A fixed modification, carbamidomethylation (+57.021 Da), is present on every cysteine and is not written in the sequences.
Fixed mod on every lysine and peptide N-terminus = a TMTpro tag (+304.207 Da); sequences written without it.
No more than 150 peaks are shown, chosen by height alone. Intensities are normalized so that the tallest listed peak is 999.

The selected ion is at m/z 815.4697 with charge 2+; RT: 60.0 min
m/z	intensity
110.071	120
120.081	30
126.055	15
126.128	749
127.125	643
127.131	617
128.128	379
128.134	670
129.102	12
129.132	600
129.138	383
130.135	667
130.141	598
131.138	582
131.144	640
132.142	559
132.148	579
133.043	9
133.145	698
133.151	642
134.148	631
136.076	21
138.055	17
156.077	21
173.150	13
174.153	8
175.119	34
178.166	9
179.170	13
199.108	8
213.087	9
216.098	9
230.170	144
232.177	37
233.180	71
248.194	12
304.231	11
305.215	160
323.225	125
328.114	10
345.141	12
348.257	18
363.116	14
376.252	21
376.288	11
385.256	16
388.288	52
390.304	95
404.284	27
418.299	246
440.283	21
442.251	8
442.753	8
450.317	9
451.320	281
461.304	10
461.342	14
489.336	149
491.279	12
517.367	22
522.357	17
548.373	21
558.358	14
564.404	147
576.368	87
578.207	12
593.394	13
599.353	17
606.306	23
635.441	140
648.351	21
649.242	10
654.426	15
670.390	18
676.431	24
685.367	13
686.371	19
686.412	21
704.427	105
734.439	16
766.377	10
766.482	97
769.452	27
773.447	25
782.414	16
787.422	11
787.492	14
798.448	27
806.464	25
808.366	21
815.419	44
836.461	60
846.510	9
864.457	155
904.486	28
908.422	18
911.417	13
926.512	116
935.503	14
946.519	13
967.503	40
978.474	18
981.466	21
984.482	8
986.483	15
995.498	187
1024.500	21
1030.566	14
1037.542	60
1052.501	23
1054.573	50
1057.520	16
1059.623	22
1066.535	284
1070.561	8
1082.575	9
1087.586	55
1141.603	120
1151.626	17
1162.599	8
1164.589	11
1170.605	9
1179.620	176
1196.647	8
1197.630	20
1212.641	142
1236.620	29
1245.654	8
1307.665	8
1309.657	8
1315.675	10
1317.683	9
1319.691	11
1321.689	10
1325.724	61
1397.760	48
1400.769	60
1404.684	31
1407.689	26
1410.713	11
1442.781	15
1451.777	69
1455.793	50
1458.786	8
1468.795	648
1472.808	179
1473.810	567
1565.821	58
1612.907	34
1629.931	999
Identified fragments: 126.128 tag reporter, 127.125 tag reporter, 127.131 tag reporter, 128.128 tag reporter, 128.134 tag reporter, 129.132 tag reporter, 129.138 tag reporter, 130.135 tag reporter, 130.141 tag reporter, 131.138 tag reporter, 131.144 tag reporter, 132.142 tag reporter, 132.148 tag reporter, 133.043 Imm-C(cam), 133.145 tag reporter, 133.151 tag reporter, 134.148 tag reporter, 305.215 intact tag, 363.116 internal CMA, 390.304 a1, 418.299 b1, 451.320 y1, 461.342 a2, 489.336 b2, 548.373 a3, 558.358 b3-H2O, 564.404 y2, 576.368 b3, 635.441 y3, 676.431 a4, 686.412 b4-H2O, 704.427 b4, 766.482 y4, 806.464 prec-H2O++, 836.461 a5, 864.457 b5, 926.512 y5, 967.503 a6, 978.474 b6-NH3, 995.498 b6, 1037.542 y6-NH3, 1054.573 y6, 1066.535 b7, 1141.603 y7, 1151.626 a8, 1162.599 b8-NH3, 1179.620 b8, 1212.641 y8, 1629.931 prec
Peptide: LASQCMALK
Confidence in the match: 99%
Modifications: only the fixed ones; Calculated mass: 1628.9239 Da; Mass error: +0.6 ppm; Intensity explained: 79%; Precursor neutral mass: 1628.925 Da; Order taken from the database: none

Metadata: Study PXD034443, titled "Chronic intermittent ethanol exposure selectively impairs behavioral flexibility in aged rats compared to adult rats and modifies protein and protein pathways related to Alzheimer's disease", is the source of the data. Sample species: Rattus norvegicus. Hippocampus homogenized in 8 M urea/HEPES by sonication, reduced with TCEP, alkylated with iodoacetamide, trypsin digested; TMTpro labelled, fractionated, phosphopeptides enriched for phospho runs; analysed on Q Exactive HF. Recorded for this sample: material: hippocampus; time: young adult (8 weeks old at start); tmt mix: ethanol gavage and water gavage rats; fraction: 15. The digestion used trypsin. Tandem mass spectra were obtained on Q Exactive HF.